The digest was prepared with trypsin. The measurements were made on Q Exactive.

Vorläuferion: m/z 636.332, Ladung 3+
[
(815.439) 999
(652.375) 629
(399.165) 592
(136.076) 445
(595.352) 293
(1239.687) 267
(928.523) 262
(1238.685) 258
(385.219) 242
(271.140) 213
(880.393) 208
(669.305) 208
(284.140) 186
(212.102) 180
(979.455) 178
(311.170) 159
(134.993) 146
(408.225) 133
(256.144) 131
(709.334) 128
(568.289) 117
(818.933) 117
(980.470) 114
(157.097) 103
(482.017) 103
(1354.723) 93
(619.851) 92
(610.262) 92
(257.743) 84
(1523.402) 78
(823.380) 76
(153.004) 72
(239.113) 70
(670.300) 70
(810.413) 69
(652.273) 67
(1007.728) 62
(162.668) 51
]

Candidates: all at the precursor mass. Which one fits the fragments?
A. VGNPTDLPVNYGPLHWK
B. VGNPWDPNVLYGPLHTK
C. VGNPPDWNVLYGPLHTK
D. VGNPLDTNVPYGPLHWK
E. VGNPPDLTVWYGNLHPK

B - VGNPWDPNVLYGPLHTK.

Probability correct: 0.99
Assignments:
* 136.076 = Y immonium
* 157.097 = b2
* 212.102 = int NP
* 239.113 = int HT
* 256.144 = int PW-CO
* 271.140 = b3
* 284.140 = int PW
* 311.170 = int PNV
* 385.219 = y3
* 399.165 = int PWD
* 408.225 = y7++
* 595.352 = y5
* 610.262 = int PWDPN
* 619.851 = y11++
* 652.273 = b6-NH3
* 652.375 = y6
* 669.305 = b6
* 709.334 = int PWDPNV
* 810.413 = y14-NH3++
* 815.439 = y7
* 818.933 = y14++
* 880.393 = b8
* 928.523 = y8
* 979.455 = b9
* 1238.685 = y11
* 1239.687 = y11 isotope